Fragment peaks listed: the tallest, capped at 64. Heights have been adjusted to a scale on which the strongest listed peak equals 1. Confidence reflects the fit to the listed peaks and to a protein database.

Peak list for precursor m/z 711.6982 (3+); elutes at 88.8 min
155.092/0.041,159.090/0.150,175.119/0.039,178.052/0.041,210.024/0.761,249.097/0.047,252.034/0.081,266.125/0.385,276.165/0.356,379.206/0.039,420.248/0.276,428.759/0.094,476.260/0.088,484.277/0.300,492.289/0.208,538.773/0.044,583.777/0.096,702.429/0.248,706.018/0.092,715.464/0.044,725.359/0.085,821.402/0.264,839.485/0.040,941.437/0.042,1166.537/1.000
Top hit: HQLIPLHQPQTDTYQSAR (0.99)
Mods: none | Intensity explained: 67% | Protein's organism: Pseudomonas putida | Order taken from the database: H1-Q2, P5-L6, P9-Q10, T11-D12, T13-A17
Annotation:
155.092/0.041 [unknown],159.090/0.150 [unknown],175.119/0.039 [y1],178.052/0.041 [unknown],210.024/0.761 [unknown],249.097/0.047 [b2-NH3],252.034/0.081 [unknown],266.125/0.385 [b2],276.165/0.356 [unknown],379.206/0.039 [b3],420.248/0.276 [b7^2],428.759/0.094 [unknown],476.260/0.088 [internal PLHQ],484.277/0.300 [b8^2],492.289/0.208 [b4],538.773/0.044 [unknown],583.777/0.096 [y10^2],702.429/0.248 [b6],706.018/0.092 [precursor-NH3^3],715.464/0.044 [unknown],725.359/0.085 [y6],821.402/0.264 [y14^2],839.485/0.040 [b7],941.437/0.042 [y8],1166.537/1.000 [y10]

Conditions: Taxon: Pseudomonas putida KT2440. Sample conditions: strain: PaW85 (KT2440 isogenic); material: whole cells; genotype: wild type; medium: M9 glucose + casamino acids; time: mid-log phase. The peptides result from digestion with trypsin. Instrument for these spectra: LTQ Orbitrap XL.